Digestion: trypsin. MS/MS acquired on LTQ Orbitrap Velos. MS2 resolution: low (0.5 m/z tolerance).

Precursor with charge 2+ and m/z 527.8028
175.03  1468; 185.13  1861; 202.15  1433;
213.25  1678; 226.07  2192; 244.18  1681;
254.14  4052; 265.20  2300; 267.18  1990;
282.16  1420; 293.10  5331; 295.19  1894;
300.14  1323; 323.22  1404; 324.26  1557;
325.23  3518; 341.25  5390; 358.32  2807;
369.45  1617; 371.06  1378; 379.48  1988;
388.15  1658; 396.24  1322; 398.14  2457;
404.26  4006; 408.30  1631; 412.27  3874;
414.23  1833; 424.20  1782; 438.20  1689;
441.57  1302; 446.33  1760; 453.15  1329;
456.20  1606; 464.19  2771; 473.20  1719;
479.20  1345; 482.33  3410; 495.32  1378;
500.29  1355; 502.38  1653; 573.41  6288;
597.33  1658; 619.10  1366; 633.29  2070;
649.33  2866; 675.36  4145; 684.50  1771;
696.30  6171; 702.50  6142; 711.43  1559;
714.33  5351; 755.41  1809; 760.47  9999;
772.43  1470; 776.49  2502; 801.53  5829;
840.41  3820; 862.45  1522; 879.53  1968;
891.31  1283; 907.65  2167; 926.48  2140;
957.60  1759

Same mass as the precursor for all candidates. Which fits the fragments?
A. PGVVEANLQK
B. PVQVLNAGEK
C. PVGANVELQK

Choose A, PGVVEANLQK.

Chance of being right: 0.99
Ion assignments: b3 at 254.14, b5 at 482.33, y4 at 502.38, y5 at 573.41, b7-H2O at 649.33, y6 at 702.50, y7 at 801.53, y9 at 957.60